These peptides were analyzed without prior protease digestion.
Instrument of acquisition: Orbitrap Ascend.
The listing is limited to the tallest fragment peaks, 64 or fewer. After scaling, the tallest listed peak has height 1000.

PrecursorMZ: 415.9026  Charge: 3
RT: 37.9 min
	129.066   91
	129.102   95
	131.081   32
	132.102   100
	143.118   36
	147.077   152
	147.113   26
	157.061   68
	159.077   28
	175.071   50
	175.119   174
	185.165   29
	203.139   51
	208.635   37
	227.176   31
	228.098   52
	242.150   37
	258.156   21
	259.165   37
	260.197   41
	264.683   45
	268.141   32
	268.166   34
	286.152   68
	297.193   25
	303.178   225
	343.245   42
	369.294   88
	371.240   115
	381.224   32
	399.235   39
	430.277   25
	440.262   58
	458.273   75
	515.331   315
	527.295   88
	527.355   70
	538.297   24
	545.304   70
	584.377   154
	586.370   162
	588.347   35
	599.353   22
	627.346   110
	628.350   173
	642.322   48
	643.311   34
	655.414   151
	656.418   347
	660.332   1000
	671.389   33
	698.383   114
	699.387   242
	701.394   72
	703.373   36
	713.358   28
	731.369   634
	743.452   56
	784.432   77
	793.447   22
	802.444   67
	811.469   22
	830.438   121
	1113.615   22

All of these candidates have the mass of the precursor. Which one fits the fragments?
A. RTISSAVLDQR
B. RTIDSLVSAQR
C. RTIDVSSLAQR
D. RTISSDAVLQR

Select D (RTISSDAVLQR). b and y ion matches: 7 for A, 5 for B, 5 for C and 13 for D.

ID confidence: almost certain, 99%
Fragment matches: 147.077 int(SS-CO) | 157.061 int(SS-H2O) | 175.071 int(SS) | 175.119 y1 | 208.635 y3++ | 242.150 int(LQ) | 258.156 b2 | 286.152 y2-NH3 | 303.178 y2 | 343.245 a3 | 371.240 b3 | 399.235 y3-NH3 | 430.277 a4 | 440.262 b4-H2O | 458.273 b4 | 515.331 y4 | 527.295 b5-H2O | 545.304 b5 | 586.370 y5 | 642.322 b6-H2O | 643.311 b6-NH3 | 660.332 b6 | 701.394 y6 | 703.373 a7 | 713.358 b7-H2O | 731.369 b7 | 802.444 a8 | 830.438 b8